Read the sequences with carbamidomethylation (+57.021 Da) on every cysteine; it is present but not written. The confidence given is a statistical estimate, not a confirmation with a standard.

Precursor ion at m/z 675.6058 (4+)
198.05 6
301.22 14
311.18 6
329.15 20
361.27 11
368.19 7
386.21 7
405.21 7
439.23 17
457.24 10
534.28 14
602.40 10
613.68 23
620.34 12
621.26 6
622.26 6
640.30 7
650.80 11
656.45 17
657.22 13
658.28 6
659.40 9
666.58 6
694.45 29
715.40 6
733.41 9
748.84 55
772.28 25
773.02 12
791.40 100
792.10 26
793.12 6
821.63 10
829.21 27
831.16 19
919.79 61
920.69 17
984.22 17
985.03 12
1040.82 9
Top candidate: GSALGAYLEPVWSSLAVHRPAEFNK (probable, 90%)
Chemical formula: C124H187N33O35; Calculated mass: 2698.3867 Da; Precursor error: +2.7 ppm; Share of listed intensity explained: 66%; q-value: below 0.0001; Stretches of unproven order: G1-L4, P10-V11, W12-S13, S14-K25
Annotated peaks:
198.05 b3-H2O
301.22 a4
311.18 b4-H2O
329.15 b4
368.19 b5-H2O
386.21 b5
439.23 b6-H2O
457.24 b6
602.40 b7-H2O
613.68 y16³⁺ or b12-H2O²⁺
620.34 b7
621.26 b7 13C
656.45 y17³⁺
666.58 b13²⁺
715.40 b8-H2O
733.41 b8
748.84 y19³⁺
772.28 y20³⁺
791.40 y21³⁺
821.63 y14²⁺
919.79 y16²⁺
984.22 y17²⁺
1040.82 y18²⁺

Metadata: Taxon: Cutibacterium granulosum DSM 20700. Digestion of the proteins employed trypsin. The spectra come from Orbitrap Fusion Lumos, and fragmentation was by CID. Expect fragment mass errors of up to 0.5 m/z.